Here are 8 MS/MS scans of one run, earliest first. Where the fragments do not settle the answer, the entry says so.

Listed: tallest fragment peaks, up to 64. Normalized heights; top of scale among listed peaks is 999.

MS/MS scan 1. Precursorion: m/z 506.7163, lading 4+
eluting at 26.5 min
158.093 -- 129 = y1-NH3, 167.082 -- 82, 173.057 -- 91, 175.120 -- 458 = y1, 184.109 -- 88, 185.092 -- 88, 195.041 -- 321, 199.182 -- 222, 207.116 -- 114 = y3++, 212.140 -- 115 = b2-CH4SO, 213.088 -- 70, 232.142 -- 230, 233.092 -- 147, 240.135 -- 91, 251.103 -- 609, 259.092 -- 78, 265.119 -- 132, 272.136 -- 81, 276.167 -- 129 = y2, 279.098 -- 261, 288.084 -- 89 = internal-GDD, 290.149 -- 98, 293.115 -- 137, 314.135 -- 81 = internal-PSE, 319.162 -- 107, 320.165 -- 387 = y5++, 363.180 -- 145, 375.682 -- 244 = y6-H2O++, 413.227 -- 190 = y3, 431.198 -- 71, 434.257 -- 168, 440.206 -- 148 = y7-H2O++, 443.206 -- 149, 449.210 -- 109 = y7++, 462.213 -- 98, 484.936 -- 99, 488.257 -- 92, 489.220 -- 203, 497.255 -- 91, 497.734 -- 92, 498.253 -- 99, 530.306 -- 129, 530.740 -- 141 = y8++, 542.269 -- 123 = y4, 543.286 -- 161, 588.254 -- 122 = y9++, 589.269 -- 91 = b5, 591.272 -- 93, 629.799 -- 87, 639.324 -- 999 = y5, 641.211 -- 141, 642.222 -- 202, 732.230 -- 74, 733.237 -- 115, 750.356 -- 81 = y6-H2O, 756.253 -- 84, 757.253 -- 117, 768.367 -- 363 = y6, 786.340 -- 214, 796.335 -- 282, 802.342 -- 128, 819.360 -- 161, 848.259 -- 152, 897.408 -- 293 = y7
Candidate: M(ox)KPSESGDDYEEPEHTR at M+1
Reliability: probable
Competing matches: MKP(ox)SESGDDYEEPEHTR at M+1 [outside chance]
Calculated monoisotopic mass: 2021.8273 Da
Explained intensity: 41%
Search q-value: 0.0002
Source protein: Heterogeneous nuclear ribonucleoprotein A1 (100101226, Q1HPT3)
Protein's organism: Bombyx mori

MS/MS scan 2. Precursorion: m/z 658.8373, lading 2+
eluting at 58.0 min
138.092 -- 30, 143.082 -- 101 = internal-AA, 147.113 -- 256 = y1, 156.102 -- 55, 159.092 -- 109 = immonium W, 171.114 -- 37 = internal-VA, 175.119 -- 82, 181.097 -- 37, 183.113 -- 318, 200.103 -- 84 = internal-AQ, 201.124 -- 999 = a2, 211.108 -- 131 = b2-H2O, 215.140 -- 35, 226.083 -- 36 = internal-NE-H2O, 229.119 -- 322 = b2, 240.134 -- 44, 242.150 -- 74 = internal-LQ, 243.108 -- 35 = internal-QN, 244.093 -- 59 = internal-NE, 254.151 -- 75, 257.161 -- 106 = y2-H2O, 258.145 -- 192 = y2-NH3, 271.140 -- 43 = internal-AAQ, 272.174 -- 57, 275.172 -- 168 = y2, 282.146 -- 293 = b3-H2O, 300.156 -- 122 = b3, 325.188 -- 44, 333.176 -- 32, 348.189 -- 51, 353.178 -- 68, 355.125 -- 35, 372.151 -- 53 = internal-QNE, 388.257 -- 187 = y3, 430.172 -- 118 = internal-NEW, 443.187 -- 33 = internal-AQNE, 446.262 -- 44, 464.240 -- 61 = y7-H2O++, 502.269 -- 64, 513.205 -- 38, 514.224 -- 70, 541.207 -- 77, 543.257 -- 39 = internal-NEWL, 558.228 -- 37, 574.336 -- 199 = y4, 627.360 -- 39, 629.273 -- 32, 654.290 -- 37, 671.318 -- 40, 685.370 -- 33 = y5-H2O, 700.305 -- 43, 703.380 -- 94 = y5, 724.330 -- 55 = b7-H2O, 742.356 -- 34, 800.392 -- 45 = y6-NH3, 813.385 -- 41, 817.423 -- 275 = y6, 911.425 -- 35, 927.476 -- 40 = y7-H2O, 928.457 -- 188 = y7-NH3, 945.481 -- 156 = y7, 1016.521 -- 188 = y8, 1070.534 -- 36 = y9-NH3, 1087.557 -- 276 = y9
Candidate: EVAAQNEWLQK at M+1
Reliability: secure
Calculated monoisotopic mass: 1314.6568 Da
Explained intensity: 77%
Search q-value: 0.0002

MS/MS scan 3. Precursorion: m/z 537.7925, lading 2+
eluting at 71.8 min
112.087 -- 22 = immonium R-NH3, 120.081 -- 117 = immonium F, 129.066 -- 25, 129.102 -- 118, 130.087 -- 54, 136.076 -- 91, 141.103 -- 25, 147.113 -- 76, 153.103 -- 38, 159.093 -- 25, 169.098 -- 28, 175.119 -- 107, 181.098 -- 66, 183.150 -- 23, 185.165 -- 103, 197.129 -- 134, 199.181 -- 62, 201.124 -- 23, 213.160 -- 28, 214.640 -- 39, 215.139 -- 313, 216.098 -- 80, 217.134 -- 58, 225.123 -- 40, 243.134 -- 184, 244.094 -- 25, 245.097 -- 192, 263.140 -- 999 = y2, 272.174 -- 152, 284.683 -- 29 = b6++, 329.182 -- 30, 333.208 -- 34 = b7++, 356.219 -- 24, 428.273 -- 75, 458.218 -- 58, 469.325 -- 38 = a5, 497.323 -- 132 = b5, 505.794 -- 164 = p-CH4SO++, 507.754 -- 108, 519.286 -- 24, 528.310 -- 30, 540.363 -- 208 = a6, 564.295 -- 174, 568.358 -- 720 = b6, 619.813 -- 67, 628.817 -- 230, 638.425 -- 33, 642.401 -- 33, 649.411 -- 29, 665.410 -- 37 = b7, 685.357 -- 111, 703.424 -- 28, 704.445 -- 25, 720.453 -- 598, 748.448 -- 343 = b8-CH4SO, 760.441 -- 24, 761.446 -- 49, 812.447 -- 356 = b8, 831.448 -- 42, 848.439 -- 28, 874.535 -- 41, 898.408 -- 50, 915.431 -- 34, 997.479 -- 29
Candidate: RVLGAAPM(ox)PF
Reliability: outside chance

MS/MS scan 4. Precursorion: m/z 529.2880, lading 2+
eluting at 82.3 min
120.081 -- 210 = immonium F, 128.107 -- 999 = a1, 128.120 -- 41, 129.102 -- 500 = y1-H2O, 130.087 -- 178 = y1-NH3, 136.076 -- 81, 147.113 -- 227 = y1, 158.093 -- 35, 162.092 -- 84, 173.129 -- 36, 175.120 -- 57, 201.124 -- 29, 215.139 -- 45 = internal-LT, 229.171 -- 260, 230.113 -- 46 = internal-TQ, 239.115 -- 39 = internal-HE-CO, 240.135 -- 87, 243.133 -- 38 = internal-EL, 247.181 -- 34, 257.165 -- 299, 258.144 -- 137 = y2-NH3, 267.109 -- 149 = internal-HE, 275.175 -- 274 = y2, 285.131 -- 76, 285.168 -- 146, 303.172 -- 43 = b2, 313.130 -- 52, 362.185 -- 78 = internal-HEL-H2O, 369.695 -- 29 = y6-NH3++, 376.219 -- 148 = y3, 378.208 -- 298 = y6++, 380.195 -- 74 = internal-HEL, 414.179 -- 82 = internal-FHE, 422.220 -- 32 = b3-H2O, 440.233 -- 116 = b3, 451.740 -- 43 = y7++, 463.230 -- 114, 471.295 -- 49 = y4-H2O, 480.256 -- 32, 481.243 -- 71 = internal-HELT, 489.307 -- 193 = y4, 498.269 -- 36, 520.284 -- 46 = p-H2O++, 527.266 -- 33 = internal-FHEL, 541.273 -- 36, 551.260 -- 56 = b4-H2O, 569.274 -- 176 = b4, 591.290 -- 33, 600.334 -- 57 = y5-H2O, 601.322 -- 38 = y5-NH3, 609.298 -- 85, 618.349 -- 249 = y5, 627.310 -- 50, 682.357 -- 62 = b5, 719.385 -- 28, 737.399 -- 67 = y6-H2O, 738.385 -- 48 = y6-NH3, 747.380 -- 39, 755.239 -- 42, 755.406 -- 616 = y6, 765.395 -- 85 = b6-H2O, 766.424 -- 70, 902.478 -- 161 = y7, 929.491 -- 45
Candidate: (ac)-IFHELTQK
Reliability: probable
Calculated monoisotopic mass: 1056.5604 Da
Explained intensity: 75%
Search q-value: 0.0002

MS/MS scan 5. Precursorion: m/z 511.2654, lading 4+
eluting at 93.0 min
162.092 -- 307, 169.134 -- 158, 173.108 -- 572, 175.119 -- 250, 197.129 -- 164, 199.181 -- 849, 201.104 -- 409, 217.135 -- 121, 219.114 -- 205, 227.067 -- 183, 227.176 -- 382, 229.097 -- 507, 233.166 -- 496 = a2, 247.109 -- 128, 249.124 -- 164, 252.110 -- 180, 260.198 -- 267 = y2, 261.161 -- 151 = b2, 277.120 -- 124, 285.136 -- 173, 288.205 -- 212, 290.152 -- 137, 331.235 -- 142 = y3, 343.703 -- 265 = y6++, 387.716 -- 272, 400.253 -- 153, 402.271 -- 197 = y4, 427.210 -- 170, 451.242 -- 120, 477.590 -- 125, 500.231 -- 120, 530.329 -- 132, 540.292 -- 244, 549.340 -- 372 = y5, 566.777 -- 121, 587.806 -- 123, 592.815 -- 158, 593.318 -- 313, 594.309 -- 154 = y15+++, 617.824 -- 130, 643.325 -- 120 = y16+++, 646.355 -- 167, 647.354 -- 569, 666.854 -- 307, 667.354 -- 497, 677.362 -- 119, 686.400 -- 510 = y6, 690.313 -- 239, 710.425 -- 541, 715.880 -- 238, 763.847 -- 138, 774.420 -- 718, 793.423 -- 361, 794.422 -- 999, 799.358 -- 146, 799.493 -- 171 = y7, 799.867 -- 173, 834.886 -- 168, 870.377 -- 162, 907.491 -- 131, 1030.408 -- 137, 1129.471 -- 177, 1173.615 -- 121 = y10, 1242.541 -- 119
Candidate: IFENHNIDC(cam)VIHFAALK at M+1
Reliability: secure
Calculated monoisotopic mass: 2040.0251 Da
Explained intensity: 18%
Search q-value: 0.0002
Source protein: UDP-glucose 4-epimerase (101741353, A0A8R2M623)
Protein's organism: Bombyx mori

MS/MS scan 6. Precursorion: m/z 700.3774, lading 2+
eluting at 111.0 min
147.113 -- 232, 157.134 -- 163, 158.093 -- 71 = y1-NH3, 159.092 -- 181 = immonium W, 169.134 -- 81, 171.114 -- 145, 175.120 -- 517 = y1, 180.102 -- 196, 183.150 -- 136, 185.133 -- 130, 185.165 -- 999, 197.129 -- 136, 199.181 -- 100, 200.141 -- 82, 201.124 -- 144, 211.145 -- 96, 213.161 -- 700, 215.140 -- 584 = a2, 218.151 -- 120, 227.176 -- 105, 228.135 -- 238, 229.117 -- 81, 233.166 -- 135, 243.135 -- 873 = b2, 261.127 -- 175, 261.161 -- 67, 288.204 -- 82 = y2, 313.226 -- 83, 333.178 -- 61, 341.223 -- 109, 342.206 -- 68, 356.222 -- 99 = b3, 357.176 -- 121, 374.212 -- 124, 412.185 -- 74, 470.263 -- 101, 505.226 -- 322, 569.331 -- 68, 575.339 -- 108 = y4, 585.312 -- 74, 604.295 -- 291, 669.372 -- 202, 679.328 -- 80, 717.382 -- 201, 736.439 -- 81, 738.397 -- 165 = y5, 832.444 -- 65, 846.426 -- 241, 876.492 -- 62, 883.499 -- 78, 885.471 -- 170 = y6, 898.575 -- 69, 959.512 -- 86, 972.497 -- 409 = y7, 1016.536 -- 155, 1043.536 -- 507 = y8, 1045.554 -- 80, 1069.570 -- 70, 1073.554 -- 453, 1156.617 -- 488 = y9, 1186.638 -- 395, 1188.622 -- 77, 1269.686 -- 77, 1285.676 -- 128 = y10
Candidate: IEIASFYWTLR at M+1
Reliability: secure
Calculated monoisotopic mass: 1397.7343 Da
Explained intensity: 35%
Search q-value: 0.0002

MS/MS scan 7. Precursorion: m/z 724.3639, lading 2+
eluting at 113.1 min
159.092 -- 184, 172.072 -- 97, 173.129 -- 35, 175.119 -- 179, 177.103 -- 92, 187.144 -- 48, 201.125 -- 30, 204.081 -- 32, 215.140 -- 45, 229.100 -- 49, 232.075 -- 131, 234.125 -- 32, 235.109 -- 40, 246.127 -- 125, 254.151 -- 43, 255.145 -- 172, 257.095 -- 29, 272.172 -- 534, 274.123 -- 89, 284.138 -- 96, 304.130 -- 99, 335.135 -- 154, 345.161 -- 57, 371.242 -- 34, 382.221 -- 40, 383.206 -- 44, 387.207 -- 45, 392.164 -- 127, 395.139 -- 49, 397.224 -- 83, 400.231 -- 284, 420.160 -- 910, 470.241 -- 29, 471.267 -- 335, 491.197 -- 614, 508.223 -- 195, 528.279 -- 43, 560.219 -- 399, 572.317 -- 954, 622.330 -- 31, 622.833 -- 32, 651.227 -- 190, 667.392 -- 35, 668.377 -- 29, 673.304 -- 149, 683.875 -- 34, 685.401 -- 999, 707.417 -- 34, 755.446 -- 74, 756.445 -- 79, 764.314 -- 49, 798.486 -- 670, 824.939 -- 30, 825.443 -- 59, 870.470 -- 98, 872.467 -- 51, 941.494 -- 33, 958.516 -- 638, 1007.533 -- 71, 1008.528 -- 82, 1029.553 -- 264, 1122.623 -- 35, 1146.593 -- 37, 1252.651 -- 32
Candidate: unassigned

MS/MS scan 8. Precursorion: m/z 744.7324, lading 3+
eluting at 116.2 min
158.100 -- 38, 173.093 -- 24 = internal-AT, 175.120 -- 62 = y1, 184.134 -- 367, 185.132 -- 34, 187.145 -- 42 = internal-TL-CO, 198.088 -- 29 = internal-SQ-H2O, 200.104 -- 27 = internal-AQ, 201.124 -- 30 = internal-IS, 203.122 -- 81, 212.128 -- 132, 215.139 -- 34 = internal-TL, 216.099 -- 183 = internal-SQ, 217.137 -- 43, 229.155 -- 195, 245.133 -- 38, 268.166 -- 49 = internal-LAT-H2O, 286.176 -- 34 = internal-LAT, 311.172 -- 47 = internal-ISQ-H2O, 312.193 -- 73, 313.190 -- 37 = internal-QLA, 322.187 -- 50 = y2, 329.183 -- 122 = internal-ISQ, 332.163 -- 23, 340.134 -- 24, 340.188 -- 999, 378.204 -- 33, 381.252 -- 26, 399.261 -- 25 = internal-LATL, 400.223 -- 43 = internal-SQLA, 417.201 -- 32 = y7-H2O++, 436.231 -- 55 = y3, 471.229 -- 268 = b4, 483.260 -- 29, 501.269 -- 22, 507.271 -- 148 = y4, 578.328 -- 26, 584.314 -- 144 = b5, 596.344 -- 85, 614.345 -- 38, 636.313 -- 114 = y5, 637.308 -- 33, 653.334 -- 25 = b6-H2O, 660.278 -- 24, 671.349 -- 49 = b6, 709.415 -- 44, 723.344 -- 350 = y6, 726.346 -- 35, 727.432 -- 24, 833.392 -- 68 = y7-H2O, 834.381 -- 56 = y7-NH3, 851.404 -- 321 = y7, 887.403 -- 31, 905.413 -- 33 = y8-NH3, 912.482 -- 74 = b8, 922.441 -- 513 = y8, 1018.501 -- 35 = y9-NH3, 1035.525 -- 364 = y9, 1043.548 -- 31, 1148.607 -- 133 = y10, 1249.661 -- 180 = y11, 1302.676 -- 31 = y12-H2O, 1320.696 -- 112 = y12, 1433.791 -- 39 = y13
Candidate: LVQ(-nh3)M(ox)ISQLATLLAQSEANFR
Reliability: favoured

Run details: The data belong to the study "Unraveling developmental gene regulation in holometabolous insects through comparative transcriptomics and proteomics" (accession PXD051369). organism=Bombyx mori. The sample: material: whole animal; time: pupa, day 3 post-pupation; stage: pupa. Enzymatic digestion was performed using trypsin. Instrument: Orbitrap Exploris 480 (fragmentation by HCD).